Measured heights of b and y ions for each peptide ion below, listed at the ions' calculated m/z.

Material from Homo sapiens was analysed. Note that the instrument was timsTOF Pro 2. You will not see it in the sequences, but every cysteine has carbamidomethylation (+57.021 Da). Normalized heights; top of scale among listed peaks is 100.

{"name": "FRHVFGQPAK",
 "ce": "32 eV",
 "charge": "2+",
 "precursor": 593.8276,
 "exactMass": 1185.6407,
 "moz": [218.150, 304.177, 315.203, 441.236, 443.261, 500.283, 540.304, 647.351, 687.373, 744.394, 872.453, 883.478, 1040.542],
 "intensity": [48, 53, 100, 49, 45, 40, 58, 21, 45, 29, 60, 35, 49],
 "ion": ["y2", "b2", "y3", "b3", "y4", "y5", "b4", "y6", "b5", "b6", "b7", "y8", "b9"]}

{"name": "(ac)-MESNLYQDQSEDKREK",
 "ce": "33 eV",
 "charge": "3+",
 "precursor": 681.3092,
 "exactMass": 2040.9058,
 "moz": [303.101, 390.133, 432.257, 446.230, 504.176, 510.259, 560.352, 567.773, 617.260, 631.802, 675.378, 713.334, 769.876, 780.323, 826.897, 870.413, 891.453, 934.935, 1019.512, 1134.539, 1262.597, 1425.661],
 "intensity": [40, 27, 26, 61, 20, 38, 48, 61, 7, 90, 28, 100, 76, 32, 65, 90, 41, 79, 27, 13, 12, 18],
 "ion": ["b2", "b3", "y3", "y7²⁺", "b4", "y8²⁺", "y4", "y9²⁺", "b5", "y10²⁺", "y5", "y11²⁺", "y12²⁺", "b6", "y13²⁺", "y14²⁺", "y7", "y15²⁺", "y8", "y9", "y10", "y11"]}

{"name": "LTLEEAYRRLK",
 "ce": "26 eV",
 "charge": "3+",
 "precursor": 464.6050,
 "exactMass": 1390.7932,
 "moz": [416.298, 468.275, 532.796, 589.338, 639.862, 1132.611],
 "intensity": [19, 31, 27, 100, 32, 20],
 "ion": ["y3", "y7²⁺", "y8²⁺", "y9²⁺", "y10²⁺", "b9"]}

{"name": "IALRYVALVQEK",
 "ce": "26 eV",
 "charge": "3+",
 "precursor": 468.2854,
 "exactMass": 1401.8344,
 "moz": [503.282, 609.864, 616.366, 617.377, 645.382, 687.404, 787.482],
 "intensity": [100, 49, 53, 93, 55, 62, 60],
 "ion": ["y4", "y10²⁺", "y5", "b5", "y11²⁺", "y6", "b7"]}

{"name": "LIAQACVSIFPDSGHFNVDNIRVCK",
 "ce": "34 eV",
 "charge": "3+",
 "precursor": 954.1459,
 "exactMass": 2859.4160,
 "moz": [426.271, 497.308, 657.339, 756.407, 789.440, 843.439, 879.423, 929.451, 952.957, 956.523, 1009.499, 1053.015, 1102.549, 1103.592, 1182.565, 1218.083, 1317.631],
 "intensity": [77, 75, 64, 45, 50, 49, 100, 88, 92, 60, 80, 62, 98, 34, 54, 36, 62],
 "ion": ["b4", "b5", "b6", "b7", "y6", "b8", "y15²⁺", "b17²⁺", "y16²⁺", "b9", "y17²⁺", "y18²⁺", "y19²⁺", "b10", "y20²⁺", "y21²⁺", "y23²⁺"]}

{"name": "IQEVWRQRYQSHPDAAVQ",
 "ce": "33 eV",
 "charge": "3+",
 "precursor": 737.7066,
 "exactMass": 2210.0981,
 "moz": [246.145, 388.219, 600.299, 656.340, 694.365, 737.358, 806.411, 854.937, 912.450, 920.964, 947.969, 983.488, 1033.022],
 "intensity": [67, 44, 47, 100, 11, 16, 59, 44, 58, 49, 62, 71, 54],
 "ion": ["y2", "y4", "y6", "b5", "b10²⁺", "y7", "b12²⁺", "b13²⁺", "b14²⁺", "y15²⁺", "b15²⁺", "b16²⁺", "b17²⁺"]}

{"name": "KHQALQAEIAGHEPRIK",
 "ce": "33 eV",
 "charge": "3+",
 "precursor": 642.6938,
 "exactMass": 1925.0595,
 "moz": [389.222, 390.230, 394.220, 454.259, 510.285, 510.801, 513.351, 545.804, 574.315, 642.393, 642.844, 674.870, 706.399, 766.931, 779.452, 830.960, 836.474, 906.479, 907.511, 1019.563, 1020.595, 1147.622, 1220.675, 1348.733],
 "intensity": [88, 80, 81, 39, 99, 79, 36, 6, 100, 32, 73, 70, 48, 24, 51, 44, 32, 68, 85, 33, 55, 29, 22, 51],
 "ion": ["b7²⁺", "y6²⁺", "b3", "y8²⁺", "b9²⁺", "y9²⁺", "y4", "b10²⁺", "b11²⁺", "y5", "b12²⁺", "y12²⁺", "b6", "y14²⁺", "y6", "y15²⁺", "y7", "b8", "y8", "b9", "y9", "b11", "y11", "y12"]}